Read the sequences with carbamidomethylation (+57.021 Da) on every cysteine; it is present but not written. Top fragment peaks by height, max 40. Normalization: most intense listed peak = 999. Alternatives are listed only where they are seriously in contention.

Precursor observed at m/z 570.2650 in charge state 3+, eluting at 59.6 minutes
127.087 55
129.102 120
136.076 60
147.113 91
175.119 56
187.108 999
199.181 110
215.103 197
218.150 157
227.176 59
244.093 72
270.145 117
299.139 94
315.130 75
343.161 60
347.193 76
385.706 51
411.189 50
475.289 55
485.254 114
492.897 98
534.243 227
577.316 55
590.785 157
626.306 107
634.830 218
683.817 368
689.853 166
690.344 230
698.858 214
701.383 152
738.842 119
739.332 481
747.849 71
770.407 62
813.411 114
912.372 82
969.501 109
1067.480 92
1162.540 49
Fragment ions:
| m/z | ion |
|---|---|
| 147.113 | y1 |
| 218.150 | y2 |
| 347.193 | y3 |
| 475.289 | y4 |
| 701.383 | y6 |
| 1067.480 | y9 |
| 534.243 | y9^2 |
| 590.785 | y10^2 |
| 626.306 | y11^2 |
| 683.817 | y12^2 |
| 747.849 | y13^2 |
| 215.103 | b2 |
| 343.161 | b3 |
| 129.102 | y1-18 |
| 770.407 | y7-98 |
| 385.706 | y7-98^2 |
| 969.501 | y9-98 |
| 485.254 | y9-98^2 |
| 577.316 | y11-98^2 |
| 634.830 | y12-98^2 |
| 698.858 | y13-98^2 |
| 738.842 | y13-18^2 |
| 739.332 | y13-17^2 |
| 187.108 | a2 |
| 244.093 | int. QD |
| 315.130 | int. QDA |
Matches:
  DVQDAIAQS(+79.97)PEKEAK (0.99)
Modifications: phosphorylation on S9
Chemical formula: C68H114N19O30P
Precursor mass error: +0.9 ppm
Cleavages seen: 10 of 14
Precursor neutral mass: 1707.773 Da
Residues the ladder does not order: D1-V2, A7-S9, P10-E11

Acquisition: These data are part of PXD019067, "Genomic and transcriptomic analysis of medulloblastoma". Source organism: Mus musculus. Conditions of this sample: material: cerebellar neural progenitor cells (primary culture); extract: phosphopeptides. The sample was digested using trypsin. What were the spectra measured on? LTQ Orbitrap Elite.